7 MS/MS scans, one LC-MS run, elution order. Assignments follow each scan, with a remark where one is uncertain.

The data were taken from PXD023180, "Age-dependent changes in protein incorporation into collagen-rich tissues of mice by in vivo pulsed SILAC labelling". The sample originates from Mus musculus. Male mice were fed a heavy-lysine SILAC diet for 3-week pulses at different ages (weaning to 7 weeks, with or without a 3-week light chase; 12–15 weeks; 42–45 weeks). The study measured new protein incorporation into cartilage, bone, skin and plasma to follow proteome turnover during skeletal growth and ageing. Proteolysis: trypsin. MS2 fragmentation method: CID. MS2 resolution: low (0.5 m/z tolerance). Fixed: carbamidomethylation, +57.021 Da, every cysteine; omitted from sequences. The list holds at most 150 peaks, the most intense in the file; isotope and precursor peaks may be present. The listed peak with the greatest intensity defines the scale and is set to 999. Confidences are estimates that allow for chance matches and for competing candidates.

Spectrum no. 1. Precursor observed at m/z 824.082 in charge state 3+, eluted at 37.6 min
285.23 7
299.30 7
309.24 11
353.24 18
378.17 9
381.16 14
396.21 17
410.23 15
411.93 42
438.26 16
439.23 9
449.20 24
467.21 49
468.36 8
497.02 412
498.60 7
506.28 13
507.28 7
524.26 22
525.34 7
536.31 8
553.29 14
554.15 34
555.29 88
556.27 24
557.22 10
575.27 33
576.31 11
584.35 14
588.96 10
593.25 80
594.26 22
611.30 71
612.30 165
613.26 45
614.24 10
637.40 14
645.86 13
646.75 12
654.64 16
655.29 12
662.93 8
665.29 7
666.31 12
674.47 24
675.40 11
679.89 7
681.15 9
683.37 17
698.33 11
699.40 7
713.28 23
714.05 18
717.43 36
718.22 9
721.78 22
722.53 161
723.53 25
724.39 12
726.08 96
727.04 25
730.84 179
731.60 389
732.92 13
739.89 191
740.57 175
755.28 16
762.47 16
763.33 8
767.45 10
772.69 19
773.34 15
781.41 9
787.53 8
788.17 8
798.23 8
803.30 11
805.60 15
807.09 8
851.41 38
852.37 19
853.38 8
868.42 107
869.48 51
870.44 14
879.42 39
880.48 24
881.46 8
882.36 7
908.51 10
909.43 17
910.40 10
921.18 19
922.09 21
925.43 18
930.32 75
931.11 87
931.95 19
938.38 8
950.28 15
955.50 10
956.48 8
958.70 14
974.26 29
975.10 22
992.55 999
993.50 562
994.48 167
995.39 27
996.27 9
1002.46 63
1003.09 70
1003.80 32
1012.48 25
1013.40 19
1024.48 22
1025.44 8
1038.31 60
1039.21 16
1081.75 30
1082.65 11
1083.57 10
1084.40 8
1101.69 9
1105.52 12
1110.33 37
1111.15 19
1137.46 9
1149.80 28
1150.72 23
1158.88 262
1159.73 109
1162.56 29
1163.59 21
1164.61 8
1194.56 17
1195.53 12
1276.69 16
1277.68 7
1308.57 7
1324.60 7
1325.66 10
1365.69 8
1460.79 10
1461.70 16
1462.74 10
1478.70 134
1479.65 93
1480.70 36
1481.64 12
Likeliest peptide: GPPGSAGSP[Oxidation]GKDGLNGLP[Oxidation]GPIGP[Oxidation]P[Oxidation]GPR [very low]; GPPGSAGSP[Oxidation]GKDGLNGLP[Oxidation]GPIGPP[Oxidation]GP[Oxidation]R [very low]
The fragments leave the site open.
Fragment ions (top candidate): 449.20: b6-H2O, 467.21: b6, 468.36: b6 isotope, 497.02: y10 2+, 524.26: b7, 525.34: b7 isotope, 555.29: y5, 556.27: y5 isotope, 593.25: b8-H2O, 611.30: b8, 612.30: y6, 613.26: y6 isotope, 674.47: b16-H2O 2+, 730.84: b17-H2O 2+, 739.89: b17 2+, 879.42: y9, 880.48: y9 isotope, 974.26: y20 2+, 992.55: y10, 993.50: y10 isotope, 1002.46: y21 2+, 1024.48: b12, 1025.44: b12 isotope, 1038.31: y22 2+, 1081.75: y23 2+, 1110.33: y24 2+, 1158.88: y25 2+, 1162.56: y12, 1163.59: y12 isotope, 1478.70: b17, 1479.65: b17 isotope

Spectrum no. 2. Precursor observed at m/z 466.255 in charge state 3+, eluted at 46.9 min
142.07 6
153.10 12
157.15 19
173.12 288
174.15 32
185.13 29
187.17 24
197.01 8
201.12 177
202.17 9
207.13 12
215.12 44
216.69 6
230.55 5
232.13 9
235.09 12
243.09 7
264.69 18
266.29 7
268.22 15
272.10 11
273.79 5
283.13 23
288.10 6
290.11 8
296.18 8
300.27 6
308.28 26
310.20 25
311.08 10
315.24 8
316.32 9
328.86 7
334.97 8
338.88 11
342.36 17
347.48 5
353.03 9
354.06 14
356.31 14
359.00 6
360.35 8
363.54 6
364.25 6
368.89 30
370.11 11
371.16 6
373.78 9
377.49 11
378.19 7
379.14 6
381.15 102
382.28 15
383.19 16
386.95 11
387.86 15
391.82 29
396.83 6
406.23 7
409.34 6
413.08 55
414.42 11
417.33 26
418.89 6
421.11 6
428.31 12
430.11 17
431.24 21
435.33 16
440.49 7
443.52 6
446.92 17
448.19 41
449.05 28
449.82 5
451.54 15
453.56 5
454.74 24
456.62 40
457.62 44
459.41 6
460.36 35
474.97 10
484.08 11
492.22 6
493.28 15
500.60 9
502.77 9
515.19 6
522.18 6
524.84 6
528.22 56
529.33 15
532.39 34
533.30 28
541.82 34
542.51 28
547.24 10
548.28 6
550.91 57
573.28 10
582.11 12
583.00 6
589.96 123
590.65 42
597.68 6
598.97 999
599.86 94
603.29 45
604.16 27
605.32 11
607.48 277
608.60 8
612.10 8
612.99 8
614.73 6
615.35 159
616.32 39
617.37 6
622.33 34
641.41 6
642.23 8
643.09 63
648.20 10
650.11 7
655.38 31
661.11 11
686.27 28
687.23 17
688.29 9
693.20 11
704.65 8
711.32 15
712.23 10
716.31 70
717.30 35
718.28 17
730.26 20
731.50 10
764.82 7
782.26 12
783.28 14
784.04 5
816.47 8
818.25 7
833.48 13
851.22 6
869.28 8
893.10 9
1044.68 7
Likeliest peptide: SLNDK[Label:13C(6)]FASFIDK[Label:13C(6)] [high]
Chemical formula: C51[13C]12H97N15O20
Backbone bonds with an ion: 8 of 11
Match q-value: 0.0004
Residues the ladder does not order: D4-K5, I10-K12
Fragment ions: 173.12: a2, 201.12: b2, 308.28: y5 2+, 381.15: y3, 382.28: y3 isotope, 391.82: b7 2+, 413.08: b4-NH3, 417.33: y7 2+, 460.36: parent-H2O 3+, 528.22: y4, 529.33: y4 isotope, 541.82: y9 2+, 589.96: y10-H2O 2+, 598.97: y10 2+, 615.35: y5, 616.32: y5 isotope, 655.38: y11 2+, 686.27: y6

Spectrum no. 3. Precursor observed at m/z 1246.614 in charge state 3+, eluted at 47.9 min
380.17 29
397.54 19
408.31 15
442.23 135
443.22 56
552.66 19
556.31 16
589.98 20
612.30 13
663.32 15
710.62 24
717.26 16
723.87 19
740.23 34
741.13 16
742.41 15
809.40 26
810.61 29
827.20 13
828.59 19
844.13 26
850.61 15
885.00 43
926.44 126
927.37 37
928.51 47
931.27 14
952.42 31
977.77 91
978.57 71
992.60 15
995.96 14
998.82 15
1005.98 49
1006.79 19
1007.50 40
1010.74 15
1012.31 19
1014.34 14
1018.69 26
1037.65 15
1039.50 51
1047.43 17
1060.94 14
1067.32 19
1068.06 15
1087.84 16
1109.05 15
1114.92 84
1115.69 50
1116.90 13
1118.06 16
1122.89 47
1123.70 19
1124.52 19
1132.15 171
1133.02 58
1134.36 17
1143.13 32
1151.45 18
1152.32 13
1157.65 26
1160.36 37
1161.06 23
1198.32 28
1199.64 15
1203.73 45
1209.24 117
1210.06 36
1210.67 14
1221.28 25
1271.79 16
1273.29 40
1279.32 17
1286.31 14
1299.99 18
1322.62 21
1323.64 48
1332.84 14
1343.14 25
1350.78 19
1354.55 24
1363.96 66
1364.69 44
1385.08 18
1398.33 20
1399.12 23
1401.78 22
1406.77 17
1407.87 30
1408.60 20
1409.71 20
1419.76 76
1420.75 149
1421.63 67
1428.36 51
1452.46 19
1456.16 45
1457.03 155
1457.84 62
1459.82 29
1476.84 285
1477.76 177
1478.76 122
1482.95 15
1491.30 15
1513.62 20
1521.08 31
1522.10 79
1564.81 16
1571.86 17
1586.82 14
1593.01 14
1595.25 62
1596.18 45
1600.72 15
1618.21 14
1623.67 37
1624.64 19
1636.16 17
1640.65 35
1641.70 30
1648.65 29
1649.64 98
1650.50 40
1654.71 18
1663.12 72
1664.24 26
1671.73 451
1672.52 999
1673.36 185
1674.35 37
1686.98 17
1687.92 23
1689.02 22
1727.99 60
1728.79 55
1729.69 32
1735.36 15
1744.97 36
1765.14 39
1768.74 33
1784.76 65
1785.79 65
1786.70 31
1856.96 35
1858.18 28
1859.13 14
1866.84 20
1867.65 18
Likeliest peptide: GGPGQPGFEGEQGTRGSQGPP[Oxidation]GPIGPP[Oxidation]GLIGEQGIP[Oxidation]GPR [very low]
Fragment ions: 380.17: b5-NH3, 442.23: y4, 443.22: y4 isotope, 809.40: b9-H2O, 926.44: y9, 927.37: y9 isotope, 977.77: y20 2+, 1005.98: y21 2+, 1039.50: y10, 1114.92: y34 3+, 1322.62: y13, 1401.78: y14-H2O, 1419.76: y14, 1456.16: y30 2+, 1476.84: y15, 1477.76: y15 isotope, 1671.73: y34 2+, 1784.76: b19, 1785.79: b19 isotope, 1856.96: y19

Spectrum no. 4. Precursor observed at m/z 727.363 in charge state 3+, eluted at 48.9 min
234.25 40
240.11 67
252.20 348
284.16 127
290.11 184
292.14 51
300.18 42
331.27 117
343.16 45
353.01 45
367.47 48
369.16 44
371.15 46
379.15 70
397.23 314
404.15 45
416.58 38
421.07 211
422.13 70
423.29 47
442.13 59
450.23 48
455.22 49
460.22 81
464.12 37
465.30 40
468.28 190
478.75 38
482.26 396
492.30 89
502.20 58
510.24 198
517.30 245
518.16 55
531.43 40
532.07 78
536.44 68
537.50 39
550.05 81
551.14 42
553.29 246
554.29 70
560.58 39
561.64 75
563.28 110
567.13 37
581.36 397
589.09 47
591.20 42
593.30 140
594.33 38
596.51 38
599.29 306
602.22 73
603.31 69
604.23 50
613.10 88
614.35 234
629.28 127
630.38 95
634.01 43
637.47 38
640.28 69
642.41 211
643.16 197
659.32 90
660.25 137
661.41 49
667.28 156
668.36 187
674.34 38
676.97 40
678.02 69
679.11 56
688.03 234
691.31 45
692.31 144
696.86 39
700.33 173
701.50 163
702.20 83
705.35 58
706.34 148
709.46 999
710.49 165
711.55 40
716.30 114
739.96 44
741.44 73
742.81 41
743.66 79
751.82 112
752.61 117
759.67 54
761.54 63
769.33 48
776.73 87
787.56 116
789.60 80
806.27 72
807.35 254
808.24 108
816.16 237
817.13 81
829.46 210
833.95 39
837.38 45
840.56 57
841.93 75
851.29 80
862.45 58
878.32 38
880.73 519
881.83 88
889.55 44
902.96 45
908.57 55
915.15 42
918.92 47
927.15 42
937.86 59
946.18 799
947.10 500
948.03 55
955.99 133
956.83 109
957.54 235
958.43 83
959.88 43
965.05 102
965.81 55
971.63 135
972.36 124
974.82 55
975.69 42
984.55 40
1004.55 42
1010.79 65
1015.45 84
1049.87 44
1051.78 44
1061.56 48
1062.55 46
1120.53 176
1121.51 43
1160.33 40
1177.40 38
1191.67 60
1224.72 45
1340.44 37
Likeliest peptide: CEMEQQNQEYK[Label:13C(6)]ILLDVK[Label:13C(6)] [high]
Chemical formula: C80[13C]12H150N24O32S2
Backbone bonds with an ion: 11 of 16
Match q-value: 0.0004
Residues the ladder does not order: C1-E2, N7-E9, L14-D15, V16-K17
Fragment ions: 252.20: y2, 290.11: b2, 550.05: b4, 593.30: y5, 594.33: y5 isotope, 660.25: b5-H2O, 661.41: b5-H2O isotope, 688.03: y11 2+, 706.34: y6, 751.82: y12 2+, 806.27: b6, 816.16: y13 2+, 840.56: y7, 851.29: b13 2+, 880.73: y14 2+, 946.18: y15 2+, 955.99: b15-H2O 2+, 965.05: b15 2+, 1177.40: b9, 1340.44: b10

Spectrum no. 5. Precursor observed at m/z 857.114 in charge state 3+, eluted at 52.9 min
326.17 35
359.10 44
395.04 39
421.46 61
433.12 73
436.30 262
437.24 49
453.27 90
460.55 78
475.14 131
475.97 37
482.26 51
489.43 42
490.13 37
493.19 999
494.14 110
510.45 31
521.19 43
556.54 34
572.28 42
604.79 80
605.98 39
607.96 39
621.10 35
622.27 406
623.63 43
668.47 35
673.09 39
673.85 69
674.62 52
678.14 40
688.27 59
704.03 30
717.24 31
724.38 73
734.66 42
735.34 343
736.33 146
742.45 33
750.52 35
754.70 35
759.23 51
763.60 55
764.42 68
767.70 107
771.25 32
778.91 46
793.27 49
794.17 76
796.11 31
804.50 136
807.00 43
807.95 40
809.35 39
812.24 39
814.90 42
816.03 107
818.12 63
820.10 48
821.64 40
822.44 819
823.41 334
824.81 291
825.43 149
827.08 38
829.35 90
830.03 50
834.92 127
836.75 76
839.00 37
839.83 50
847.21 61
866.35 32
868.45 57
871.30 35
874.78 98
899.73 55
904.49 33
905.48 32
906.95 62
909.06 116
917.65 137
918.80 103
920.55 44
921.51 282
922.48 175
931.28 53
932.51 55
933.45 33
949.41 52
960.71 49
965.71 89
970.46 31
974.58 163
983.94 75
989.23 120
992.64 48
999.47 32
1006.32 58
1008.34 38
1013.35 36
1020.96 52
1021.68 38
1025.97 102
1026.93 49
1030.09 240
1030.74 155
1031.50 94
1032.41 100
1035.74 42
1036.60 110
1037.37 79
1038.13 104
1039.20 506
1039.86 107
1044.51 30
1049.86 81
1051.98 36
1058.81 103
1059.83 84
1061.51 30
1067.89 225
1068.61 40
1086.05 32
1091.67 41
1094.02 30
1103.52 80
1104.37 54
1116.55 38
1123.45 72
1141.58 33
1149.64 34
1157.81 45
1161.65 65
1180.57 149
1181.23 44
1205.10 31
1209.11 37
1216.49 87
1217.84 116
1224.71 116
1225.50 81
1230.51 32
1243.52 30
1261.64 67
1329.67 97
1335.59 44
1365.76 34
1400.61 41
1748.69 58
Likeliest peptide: ATIDVSGPK[Label:13C(6)]LDIETSDVSLEGPEGK[Label:13C(6)] [high]
Chemical formula: C97[13C]12H181N27O43
Backbone bonds with an ion: 11 of 24
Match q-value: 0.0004
Residues the ladder does not order: A1-D11, I12-E13, T14-S15, P22-E23
Fragment ions: 436.30: y4, 437.24: y4 isotope, 482.26: b5-H2O, 493.19: y5, 494.14: y5 isotope, 622.27: y6, 735.34: y7, 736.33: y7 isotope, 767.70: b15 2+, 804.50: y8-H2O, 816.03: b16-H2O 2+, 822.44: y8, 823.41: y8 isotope, 824.81: b16 2+, 874.78: b17 2+, 904.49: y9-NH3, 909.06: b18-H2O 2+, 921.51: y9, 922.48: y9 isotope, 965.71: b19-H2O 2+, 974.58: b19 2+, 1030.09: b20-H2O 2+, 1036.60: y10, 1039.20: b20 2+, 1067.89: b21 2+, 1103.52: b11, 1104.37: b11 isotope, 1180.57: b23 2+, 1209.11: b24 2+, 1224.71: y12

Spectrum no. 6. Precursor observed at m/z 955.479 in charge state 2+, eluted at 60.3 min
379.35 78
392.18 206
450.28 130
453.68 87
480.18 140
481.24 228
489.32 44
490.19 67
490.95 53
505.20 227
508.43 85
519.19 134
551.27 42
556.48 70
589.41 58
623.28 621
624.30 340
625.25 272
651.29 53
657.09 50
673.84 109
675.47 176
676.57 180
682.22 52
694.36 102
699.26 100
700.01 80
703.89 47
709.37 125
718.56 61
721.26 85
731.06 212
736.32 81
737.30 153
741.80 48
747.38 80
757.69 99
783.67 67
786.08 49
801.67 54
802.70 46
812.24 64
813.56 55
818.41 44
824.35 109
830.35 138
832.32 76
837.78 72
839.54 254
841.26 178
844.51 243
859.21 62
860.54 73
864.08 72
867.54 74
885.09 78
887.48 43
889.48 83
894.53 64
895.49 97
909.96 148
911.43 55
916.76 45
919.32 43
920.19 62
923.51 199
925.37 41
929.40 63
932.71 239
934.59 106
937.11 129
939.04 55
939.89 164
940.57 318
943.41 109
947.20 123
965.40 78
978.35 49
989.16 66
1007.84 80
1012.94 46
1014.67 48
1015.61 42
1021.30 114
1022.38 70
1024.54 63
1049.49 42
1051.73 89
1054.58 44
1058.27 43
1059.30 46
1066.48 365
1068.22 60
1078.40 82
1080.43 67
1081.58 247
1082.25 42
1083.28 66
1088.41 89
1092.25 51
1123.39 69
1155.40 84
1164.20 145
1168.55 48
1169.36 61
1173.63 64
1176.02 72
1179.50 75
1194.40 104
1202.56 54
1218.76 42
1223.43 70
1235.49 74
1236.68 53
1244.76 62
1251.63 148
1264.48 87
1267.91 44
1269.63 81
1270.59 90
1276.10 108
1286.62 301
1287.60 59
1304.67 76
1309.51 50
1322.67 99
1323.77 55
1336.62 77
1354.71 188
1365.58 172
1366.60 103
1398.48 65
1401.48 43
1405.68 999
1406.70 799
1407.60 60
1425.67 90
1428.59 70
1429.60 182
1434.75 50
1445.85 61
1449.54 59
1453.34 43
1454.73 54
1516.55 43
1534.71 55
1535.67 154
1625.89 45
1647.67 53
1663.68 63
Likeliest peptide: YVLEPEISFTADSSFAK[Label:13C(6)] [high]
Chemical formula: C82[13C]6H130N18O29
Backbone bonds with an ion: 6 of 16
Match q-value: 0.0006
Residues the ladder does not order: Y1-V2, P5-I7, S8-F9, T10-D12, S13-K17
Fragment ions: 505.20: b4, 824.35: y15 2+, 832.32: y8, 844.51: b7, 1049.49: y10-NH3, 1066.48: y10, 1078.40: b9, 1365.58: b12, 1366.60: b12 isotope, 1405.68: y13, 1406.70: y13 isotope, 1534.71: y14, 1647.67: y15

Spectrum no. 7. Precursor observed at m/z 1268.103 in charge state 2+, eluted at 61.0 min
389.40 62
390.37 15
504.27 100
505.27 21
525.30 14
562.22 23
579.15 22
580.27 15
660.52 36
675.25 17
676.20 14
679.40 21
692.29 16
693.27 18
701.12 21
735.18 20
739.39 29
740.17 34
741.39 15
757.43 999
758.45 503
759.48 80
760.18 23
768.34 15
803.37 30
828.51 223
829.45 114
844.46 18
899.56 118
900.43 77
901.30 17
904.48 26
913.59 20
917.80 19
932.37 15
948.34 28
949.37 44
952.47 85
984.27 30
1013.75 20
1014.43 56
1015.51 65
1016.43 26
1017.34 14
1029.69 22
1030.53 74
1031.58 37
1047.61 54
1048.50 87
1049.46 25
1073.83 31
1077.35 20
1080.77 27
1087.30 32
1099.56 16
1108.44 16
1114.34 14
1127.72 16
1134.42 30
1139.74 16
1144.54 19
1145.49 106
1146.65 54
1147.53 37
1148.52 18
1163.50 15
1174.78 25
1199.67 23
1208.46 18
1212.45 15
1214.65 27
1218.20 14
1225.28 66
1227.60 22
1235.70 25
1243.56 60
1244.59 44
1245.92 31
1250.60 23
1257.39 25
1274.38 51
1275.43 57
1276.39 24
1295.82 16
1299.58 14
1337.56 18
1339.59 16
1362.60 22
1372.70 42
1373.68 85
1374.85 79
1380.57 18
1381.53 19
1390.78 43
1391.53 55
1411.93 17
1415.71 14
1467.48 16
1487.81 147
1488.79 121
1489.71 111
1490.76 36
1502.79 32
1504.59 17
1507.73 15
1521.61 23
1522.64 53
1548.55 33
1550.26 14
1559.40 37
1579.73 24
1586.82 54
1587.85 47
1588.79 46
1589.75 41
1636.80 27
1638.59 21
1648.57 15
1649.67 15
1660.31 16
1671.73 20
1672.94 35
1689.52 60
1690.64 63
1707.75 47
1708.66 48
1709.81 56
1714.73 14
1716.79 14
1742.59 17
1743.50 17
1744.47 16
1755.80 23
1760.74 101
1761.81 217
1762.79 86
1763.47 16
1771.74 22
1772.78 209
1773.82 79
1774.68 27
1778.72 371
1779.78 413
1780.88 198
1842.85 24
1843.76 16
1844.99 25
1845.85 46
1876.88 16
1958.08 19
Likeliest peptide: EFSSQLAGQ[Deamidated]VNVEMDAAPGVDLTR [medium]; EFSSQLAGQVN[Deamidated]VEMDAAPGVDLTR [very low]; EFSSQ[Deamidated]LAGQVNVEMDAAPGVDLTR [very low]
The fragments leave the site open.
Fragment ions (top candidate): 389.40: y3, 390.37: y3 isotope, 504.27: y4, 505.27: y4 isotope, 562.22: b5-NH3, 579.15: b5, 660.52: y6, 739.39: y7-H2O, 757.43: y7, 758.45: y7 isotope, 803.37: b8-NH3, 828.51: y8, 829.45: y8 isotope, 899.56: y9, 900.43: y9 isotope, 949.37: b9, 1014.43: y10, 1030.53: b10-H2O, 1048.50: b10, 1049.46: b10 isotope, 1145.49: y11 or b11-NH3, 1243.56: b12-H2O, 1372.70: b13-H2O, 1373.68: y13, 1374.85: y13 isotope, 1390.78: b13, 1487.81: y14, 1488.79: y14 isotope, 1521.61: b14, 1586.82: y15, 1587.85: y15 isotope, 1636.80: b15, 1707.75: b16, 1708.66: b16 isotope, 1755.80: y17-NH3, 1760.74: b17-H2O, 1761.81: b17-NH3, 1762.79: b17-NH3 isotope, 1772.78: y17, 1773.82: y17 isotope, 1778.72: b17, 1779.78: b17 isotope